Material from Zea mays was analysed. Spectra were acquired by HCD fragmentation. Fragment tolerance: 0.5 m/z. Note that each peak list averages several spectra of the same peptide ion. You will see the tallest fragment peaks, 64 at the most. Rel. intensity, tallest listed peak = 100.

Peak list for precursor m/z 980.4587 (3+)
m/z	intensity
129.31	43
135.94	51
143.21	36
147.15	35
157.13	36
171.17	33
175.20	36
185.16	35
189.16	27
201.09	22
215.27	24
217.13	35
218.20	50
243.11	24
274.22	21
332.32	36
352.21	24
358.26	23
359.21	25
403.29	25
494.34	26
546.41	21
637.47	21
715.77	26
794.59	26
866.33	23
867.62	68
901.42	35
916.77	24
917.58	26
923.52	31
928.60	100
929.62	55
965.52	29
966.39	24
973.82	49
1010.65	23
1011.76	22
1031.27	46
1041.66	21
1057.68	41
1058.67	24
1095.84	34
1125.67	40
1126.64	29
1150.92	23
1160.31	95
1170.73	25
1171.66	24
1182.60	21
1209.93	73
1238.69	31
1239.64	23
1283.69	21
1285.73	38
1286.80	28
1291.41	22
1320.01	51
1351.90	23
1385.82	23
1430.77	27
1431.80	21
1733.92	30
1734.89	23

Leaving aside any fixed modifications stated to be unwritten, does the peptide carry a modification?
Modifications to report: none.

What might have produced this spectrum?
GIMGYVEEDLVSTDFTGDSRSSIFDAK
Match confidence: near certain

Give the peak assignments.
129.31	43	?
135.94	51	immonium Y
143.21	36	a2
147.15	35	y1
157.13	36	?
171.17	33	b2
175.20	36	?
185.16	35	?
189.16	27	?
201.09	22	y2-NH3
215.27	24	?
217.13	35	?
218.20	50	y2
243.11	24	?
274.22	21	a3
332.32	36	?
352.21	24	?
358.26	23	?
359.21	25	b4
403.29	25	?
494.34	26	a5
546.41	21	?
637.47	21	?
715.77	26	y13^2+
794.59	26	?
866.33	23	?
867.62	68	y16^2+
901.42	35	?
916.77	24	y17^2+
917.58	26	?
923.52	31	y8
928.60	100	?
929.62	55	?
965.52	29	b18^2+
966.39	24	?
973.82	49	y18^2+
1010.65	23	y9
1011.76	22	?
1031.27	46	y19^2+
1041.66	21	?
1057.68	41	?
1058.67	24	?
1095.84	34	y20^2+
1125.67	40	y10
1126.64	29	y10 M+1
1150.92	23	?
1160.31	95	y21^2+
1170.73	25	?
1171.66	24	?
1182.60	21	y11
1209.93	73	y22^2+
1238.69	31	?
1239.64	23	?
1283.69	21	y12
1285.73	38	?
1286.80	28	?
1291.41	22	y23^2+
1320.01	51	y24^2+
1351.90	23	?
1385.82	23	?
1430.77	27	y13
1431.80	21	y13 M+1
1733.92	30	y16
1734.89	23	y16 M+1

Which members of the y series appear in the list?
y1, y2, y8, y9, y10, y11, y12, y13, y16, y17, y18, y19, y20, y21, y22, y23 and y24.

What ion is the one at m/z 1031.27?
Peak m/z 1031.27 -> y19^2+: the last 19 residues (DLVSTDFTGDSRSSIFDAK), charge 2+.